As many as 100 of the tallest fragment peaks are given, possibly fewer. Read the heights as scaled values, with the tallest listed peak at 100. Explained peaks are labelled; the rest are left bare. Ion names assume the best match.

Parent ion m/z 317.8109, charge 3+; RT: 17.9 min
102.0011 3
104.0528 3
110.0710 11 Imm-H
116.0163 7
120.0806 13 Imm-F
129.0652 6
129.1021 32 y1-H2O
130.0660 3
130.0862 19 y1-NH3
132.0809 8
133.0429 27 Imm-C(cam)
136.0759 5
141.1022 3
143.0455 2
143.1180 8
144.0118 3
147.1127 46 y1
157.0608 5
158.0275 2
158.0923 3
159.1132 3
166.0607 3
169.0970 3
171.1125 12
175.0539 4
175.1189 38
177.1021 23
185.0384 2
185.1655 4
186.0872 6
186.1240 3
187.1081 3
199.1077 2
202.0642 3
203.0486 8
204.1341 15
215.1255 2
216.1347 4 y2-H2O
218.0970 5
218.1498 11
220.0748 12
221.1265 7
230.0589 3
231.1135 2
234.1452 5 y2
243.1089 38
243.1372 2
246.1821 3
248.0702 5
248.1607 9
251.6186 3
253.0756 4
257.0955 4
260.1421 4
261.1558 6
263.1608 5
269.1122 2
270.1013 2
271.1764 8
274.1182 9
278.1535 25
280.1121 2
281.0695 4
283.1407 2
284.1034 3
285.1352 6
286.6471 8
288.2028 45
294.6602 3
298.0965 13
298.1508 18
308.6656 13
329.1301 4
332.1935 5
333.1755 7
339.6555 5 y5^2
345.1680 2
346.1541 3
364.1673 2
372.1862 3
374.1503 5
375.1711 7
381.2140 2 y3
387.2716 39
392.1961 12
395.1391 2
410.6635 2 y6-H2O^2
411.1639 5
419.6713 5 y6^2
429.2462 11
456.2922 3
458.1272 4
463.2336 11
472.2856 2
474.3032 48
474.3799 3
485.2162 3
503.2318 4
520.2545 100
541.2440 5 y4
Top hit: IC[Carbamidomethyl]HC[Carbamidomethyl]FSK
Reliability: high, 90%
Next best: nothing close
PTMs: carbamidomethylation on C2 and carbamidomethylation on C4 | Theoretical neutral mass: 950.4102 Da | Bond coverage: 6 of 6 | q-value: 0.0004

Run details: The study covers Homo sapiens and Mus musculus. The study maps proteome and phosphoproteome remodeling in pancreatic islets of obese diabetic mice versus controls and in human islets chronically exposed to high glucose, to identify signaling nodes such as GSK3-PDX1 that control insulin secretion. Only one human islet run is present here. Digestion was done with trypsin. Fragmentation by HCD; spectra measured on Q Exactive.